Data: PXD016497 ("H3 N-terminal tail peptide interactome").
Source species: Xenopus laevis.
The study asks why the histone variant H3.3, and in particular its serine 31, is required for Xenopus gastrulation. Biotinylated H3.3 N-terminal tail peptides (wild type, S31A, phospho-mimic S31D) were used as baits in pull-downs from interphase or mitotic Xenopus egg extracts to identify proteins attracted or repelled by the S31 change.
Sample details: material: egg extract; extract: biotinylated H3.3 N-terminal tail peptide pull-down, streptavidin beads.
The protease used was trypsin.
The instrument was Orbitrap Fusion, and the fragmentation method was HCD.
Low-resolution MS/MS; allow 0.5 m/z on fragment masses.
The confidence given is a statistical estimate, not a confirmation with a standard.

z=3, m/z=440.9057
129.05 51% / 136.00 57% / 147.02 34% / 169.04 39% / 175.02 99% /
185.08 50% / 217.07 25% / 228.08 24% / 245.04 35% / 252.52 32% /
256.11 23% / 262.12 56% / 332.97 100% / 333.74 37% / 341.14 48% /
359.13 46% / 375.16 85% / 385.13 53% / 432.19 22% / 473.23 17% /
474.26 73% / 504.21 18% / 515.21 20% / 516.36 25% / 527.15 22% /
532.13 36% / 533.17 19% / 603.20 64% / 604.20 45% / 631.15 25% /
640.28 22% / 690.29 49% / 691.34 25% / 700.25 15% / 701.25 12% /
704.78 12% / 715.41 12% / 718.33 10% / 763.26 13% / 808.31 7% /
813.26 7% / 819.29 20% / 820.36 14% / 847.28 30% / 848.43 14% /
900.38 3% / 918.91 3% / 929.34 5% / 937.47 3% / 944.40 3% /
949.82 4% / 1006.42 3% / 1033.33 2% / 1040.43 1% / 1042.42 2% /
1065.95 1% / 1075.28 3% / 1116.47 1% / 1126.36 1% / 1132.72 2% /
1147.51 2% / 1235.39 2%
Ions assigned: 175.02 [y(1) +R] | 262.12 [y(2) +S] | 375.16 [y(3) +I] | 474.26 [y(4) +V] | 603.20 [y(5) +E] | 690.29 [y(6) +S] | 385.13 [b(3) +NNR] | 532.13 [b(4) +F] | 631.15 [b(5) +V] | 718.33 [b(6) +S] | 847.28 [b(7) +E] | 245.04 [y(2)-NH3] | 515.21 [b(4)-NH3] | 700.25 [b(6)-H2O] | 929.34 [b(8)-NH3] | 504.21 [a(4)] | 819.29 [a(7)] | 691.34 [y(6) isotope] | 848.43 [b(7) isotope]
Best match: NNRFVSEVISR - 0.99
Elemental formula: C56H93N19O18
Calculated monoisotopic mass: 1319.6946 Da
Mass error: +0.5 ppm
Bonds covered: 8 of 10